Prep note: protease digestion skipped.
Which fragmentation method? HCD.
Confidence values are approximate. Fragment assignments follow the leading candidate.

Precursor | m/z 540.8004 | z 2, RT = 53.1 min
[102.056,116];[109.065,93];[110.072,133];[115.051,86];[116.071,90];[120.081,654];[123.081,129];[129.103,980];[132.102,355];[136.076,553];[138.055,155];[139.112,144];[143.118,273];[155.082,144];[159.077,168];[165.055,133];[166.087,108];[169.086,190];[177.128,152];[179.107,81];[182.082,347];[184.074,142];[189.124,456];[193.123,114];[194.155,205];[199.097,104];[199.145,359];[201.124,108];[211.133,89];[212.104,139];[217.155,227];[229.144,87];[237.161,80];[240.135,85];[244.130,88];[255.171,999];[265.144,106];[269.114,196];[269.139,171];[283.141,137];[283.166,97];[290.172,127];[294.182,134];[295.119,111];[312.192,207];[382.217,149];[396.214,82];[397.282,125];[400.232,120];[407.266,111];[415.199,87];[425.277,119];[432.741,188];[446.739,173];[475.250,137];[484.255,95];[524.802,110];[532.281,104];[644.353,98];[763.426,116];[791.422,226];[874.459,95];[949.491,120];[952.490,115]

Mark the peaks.
y1 +L 132.102, y2 +G 189.124, y3 +T 290.172, y8 952.490, b2 +KD 244.130, b3 +R 400.232, b5 +PF 644.353, b6 +F 791.422, b6^2+ 396.214, b7^2+ +T 446.739, b8 +G 949.491, b8^2+ 475.250, b3-H2O 382.217, b7-H2O 874.459, a6 763.426, p-NH3^2+ 532.281, Imm-F 120.081

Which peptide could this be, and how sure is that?
KDRPFFTGL (prob. 0.99)

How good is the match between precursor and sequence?
The theoretical m/z is 540.7955, which gives an error of +9.1 ppm.

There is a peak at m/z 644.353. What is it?
Peak at m/z 644.353, assigned b5: the first 5 residues (KDRPF), charge 1+.

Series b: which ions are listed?
b2, b3, b5, b6, b7 and b8.